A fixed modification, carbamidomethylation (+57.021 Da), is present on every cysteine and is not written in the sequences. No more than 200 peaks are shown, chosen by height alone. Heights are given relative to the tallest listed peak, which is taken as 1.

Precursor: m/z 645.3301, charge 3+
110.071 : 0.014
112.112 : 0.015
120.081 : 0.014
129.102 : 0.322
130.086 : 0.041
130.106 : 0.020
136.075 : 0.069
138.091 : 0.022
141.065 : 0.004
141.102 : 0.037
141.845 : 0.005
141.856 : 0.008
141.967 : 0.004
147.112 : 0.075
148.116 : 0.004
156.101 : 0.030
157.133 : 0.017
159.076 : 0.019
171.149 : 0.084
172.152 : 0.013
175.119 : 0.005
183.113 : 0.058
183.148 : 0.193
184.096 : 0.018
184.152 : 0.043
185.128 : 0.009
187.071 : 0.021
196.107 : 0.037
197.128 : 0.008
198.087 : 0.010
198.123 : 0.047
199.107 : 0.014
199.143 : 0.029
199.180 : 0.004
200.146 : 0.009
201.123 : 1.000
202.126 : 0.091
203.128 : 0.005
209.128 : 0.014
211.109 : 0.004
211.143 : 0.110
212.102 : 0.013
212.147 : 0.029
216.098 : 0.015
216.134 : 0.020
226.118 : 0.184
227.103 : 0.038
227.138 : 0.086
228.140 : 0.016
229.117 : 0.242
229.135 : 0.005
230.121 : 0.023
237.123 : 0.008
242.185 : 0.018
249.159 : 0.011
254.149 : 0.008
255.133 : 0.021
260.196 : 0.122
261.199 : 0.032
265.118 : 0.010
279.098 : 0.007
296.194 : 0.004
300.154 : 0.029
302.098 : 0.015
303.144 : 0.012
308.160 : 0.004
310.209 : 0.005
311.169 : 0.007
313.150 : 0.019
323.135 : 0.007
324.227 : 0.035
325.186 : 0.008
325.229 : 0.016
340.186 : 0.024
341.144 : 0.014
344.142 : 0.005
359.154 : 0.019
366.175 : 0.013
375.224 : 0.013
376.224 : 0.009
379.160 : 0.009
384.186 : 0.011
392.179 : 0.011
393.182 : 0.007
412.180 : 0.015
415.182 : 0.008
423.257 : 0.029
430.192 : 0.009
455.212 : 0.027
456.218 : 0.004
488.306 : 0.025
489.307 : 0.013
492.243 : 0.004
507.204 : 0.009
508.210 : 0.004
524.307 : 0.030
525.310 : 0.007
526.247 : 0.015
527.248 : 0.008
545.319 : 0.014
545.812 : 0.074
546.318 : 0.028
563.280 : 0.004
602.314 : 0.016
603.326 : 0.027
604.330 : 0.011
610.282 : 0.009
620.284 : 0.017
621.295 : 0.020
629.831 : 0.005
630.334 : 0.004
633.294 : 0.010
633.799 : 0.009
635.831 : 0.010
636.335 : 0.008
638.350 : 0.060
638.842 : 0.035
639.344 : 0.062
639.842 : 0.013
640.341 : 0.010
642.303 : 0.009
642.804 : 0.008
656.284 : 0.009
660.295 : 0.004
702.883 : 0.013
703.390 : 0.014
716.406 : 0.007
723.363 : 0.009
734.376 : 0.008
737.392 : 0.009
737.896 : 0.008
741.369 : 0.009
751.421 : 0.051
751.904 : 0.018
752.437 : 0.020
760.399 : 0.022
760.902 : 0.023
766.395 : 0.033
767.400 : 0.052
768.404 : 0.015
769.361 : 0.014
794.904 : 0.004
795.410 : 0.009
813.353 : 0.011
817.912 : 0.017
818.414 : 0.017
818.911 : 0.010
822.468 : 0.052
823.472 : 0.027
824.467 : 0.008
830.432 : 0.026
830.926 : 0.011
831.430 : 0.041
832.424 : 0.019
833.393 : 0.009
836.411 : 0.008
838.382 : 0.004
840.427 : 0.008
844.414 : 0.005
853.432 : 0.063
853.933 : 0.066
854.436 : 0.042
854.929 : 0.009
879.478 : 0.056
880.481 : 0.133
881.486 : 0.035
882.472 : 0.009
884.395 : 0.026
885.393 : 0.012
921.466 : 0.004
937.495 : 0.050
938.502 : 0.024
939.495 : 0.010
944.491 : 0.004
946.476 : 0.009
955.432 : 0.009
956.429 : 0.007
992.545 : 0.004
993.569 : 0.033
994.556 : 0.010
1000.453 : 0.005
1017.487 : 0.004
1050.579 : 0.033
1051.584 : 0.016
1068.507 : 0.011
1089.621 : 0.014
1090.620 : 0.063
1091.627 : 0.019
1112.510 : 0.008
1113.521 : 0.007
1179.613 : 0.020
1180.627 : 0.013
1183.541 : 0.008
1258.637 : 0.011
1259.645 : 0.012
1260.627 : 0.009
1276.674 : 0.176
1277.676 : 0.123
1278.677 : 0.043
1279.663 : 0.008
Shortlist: {"DLADS[Formyl]KPELDALNTYLK": "90%"}
Elemental formula: C85H136N20O31
Theoretical neutral mass: 1932.9680 Da
Precursor mass error: +0.2 ppm
Share of listed intensity explained: 56%
Backbone bonds with an ion: 15 of 16
Source protein: Large ribosomal subunit protein uL10 (rplp0, P22685)
Position in protein: 66-82
Protein's organism: Dictyostelium discoideum
Residues whose order the peaks leave open: D1-L2
Labelled peaks:
| m/z | ion |
|---|---|
| 129.102 | y1-H2O |
| 130.086 | y1-NH3 |
| 130.106 | y1-H2O M+1 |
| 136.075 | Imm-Y |
| 147.112 | y1 |
| 148.116 | y1 M+1 |
| 157.133 | internal LA-CO |
| 159.076 | internal AD-CO |
| 185.128 | internal LA |
| 187.071 | internal AD |
| 198.087 | internal NT-H2O |
| 199.107 | internal PE-CO |
| 201.123 | a2 |
| 202.126 | a2 M+1 |
| 203.128 | a2 M+2 |
| 211.109 | b2-H2O |
| 216.098 | internal NT |
| 227.103 | internal PE |
| 229.117 | b2 |
| 230.121 | b2 M+1 |
| 237.123 | internal TY-CO |
| 242.185 | y2-H2O |
| 260.196 | y2 |
| 261.199 | y2 M+1 |
| 265.118 | internal TY |
| 300.154 | b3 |
| 302.098 | internal ADS[Formyl] |
| 340.186 | internal PEL |
| 341.144 | internal DS[Formyl]K-H2O |
| 359.154 | internal DS[Formyl]K |
| 379.160 | internal NTY |
| 415.182 | b4 |
| 423.257 | y3 |
| 430.192 | internal ADS[Formyl]K |
| 455.212 | internal PELD |
| 456.218 | internal PELD M+1 |
| 492.243 | internal LNTY |
| 524.307 | y4 |
| 525.310 | y4 M+1 |
| 526.247 | internal PELDA |
| 527.248 | internal PELDA M+1 |
| 629.831 | y11-H2O 2+ |
| 630.334 | y11-H2O 2+ M+1 |
| 638.350 | y5 |
| 638.842 | y11 2+ |
| 702.883 | y12 2+ |
| 703.390 | y12 2+ M+1 |
| 760.399 | y13 2+ |
| 760.902 | y13 2+ M+1 |
| 817.912 | y14 2+ |
| 818.414 | y14 2+ M+1 |
| 818.911 | y14 2+ M+2 |
| 822.468 | y7 |
| 823.472 | y7 M+1 |
| 853.432 | y15 2+ |
| 853.933 | y15 2+ M+1 |
| 854.436 | y15 2+ M+2 |
| 884.395 | b8 |
| 885.393 | b8 M+1 |
| 937.495 | y8 |
| 938.502 | y8 M+1 |
| 1050.579 | y9 |
| 1051.584 | y9 M+1 |
| 1112.510 | b10 |
| 1113.521 | b10 M+1 |
| 1179.613 | y10 |
| 1183.541 | b11 |
| 1259.645 | y11-NH3 |
| 1276.674 | y11 |
| 1277.676 | y11 M+1 |
| 1278.677 | y11 M+2 |

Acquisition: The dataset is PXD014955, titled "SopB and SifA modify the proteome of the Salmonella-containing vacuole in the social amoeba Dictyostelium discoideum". The study's record names Dictyostelium discoideum and Salmonella enterica subsp. enterica serovar Typhimurium str. 14028S. Sample details: fraction: gel slice 7. Proteins were subjected to digestion with trypsin. MS instrument: Q Exactive | fragmentation: HCD.